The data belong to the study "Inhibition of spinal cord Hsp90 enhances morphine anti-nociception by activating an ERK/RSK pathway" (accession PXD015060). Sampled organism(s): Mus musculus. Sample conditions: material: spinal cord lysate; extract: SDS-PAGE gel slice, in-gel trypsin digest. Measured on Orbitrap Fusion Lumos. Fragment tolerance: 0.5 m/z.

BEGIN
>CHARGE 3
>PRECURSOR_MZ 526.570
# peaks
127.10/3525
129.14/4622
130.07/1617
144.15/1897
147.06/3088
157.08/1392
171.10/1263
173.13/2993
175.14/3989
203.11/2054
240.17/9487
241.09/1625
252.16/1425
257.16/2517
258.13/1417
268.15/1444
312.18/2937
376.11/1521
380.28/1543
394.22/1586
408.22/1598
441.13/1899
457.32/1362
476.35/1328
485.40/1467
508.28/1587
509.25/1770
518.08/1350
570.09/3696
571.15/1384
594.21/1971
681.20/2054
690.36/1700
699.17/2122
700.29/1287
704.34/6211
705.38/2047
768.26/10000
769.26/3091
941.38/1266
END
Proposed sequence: M(+15.99)MTKEELEEEHR
Confidence in the match: more likely than not
Not ruled out: MM(+15.99)TKEELEEEHR (less likely)
These differ only in where the modification sits.
Ion assignments for the leading candidate: 157.08 (y(1)-H2O or y(2)²⁺); 175.14 (y(1)); 312.18 (y(2)); 380.28 (b(3)); 441.13 (y(3)); 508.28 (b(4)); 570.09 (y(4)); 571.15 (y(4)+i); 681.20 (y(5)-H2O); 699.17 (y(5)); 941.38 (y(7))